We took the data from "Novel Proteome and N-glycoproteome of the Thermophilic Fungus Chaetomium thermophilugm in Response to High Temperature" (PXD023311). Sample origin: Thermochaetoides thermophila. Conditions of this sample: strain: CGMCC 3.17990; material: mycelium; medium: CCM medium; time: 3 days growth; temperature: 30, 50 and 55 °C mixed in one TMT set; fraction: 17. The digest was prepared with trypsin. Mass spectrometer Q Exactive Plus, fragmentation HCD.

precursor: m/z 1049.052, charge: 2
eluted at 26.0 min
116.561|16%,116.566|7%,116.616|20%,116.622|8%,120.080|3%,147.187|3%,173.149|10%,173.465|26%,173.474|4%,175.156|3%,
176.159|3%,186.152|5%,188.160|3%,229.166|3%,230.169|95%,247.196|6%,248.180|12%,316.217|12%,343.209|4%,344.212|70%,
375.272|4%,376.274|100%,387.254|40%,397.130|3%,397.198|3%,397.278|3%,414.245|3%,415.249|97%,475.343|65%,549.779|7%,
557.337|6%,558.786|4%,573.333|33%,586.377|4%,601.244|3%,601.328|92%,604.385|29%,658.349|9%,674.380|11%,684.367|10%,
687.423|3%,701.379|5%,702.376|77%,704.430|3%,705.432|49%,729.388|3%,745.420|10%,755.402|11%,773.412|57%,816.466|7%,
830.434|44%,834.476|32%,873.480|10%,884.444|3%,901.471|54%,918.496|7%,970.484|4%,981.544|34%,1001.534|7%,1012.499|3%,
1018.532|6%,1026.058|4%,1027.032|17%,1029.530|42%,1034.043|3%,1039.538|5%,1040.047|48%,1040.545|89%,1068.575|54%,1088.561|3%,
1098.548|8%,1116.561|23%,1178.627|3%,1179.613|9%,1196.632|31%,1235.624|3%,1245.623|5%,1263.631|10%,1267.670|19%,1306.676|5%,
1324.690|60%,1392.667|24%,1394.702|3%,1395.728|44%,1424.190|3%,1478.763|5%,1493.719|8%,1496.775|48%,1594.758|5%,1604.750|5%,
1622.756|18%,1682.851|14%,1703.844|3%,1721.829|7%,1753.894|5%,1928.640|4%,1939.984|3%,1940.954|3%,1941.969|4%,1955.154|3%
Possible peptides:
1) (+229.16)-NAWTAGAQSFETEVK(+229.16), 99%
Modifications: a TMT 6/10/11-plex tag on the N-terminus and a TMT 6/10/11-plex tag on K15
Molecular formula: C88[13C]8H147N21[15N]2O29
Share of listed intensity explained: 86%
Bond coverage: 14 of 14
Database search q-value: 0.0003
From protein: Phosphoenolpyruvate carboxykinase (ATP) (CTHT_0044390, G0S935)
Position in protein: 552-566
Precursor neutral mass: 2096.089 Da
Assigned peaks: y1 376.274, b2 415.249, intact tag 230.169, b3 601.328, p-NH3++ 1040.545, b4 702.376, b1 344.212, y2 475.343, y10 1324.690, b5 773.412, b7 901.471, y7 1068.575, y4 705.432, p-H2O++ 1040.047, y12 1496.775, b6 830.434, y11 1395.728, b8 1029.530, a2 387.254, y6 981.544, a3 573.333, y5 834.476, y8 1196.632, y3 604.385, b11 1392.667, b9 1116.561, y9 1267.670, b13 1622.756, y13 1682.851, a1 316.217, b5-H2O 755.402, a4 674.380, a7 873.480, b10 1263.631, a5 745.420, b4-H2O 684.367, y8-NH3 1179.613, b9-H2O 1098.548, b12 1493.719, a8 1001.534, b14 1721.829, y5-H2O 816.466, y12-H2O 1478.763, y14 1753.894, a13 1594.758, b13-H2O 1604.750, b10-H2O 1245.623, y10-H2O 1306.676, y3-H2O 586.377, b7-NH3 884.444, y8-H2O 1178.627, y4-H2O 687.423, a9 1088.561, imm. F 120.080, b8-NH3 1012.499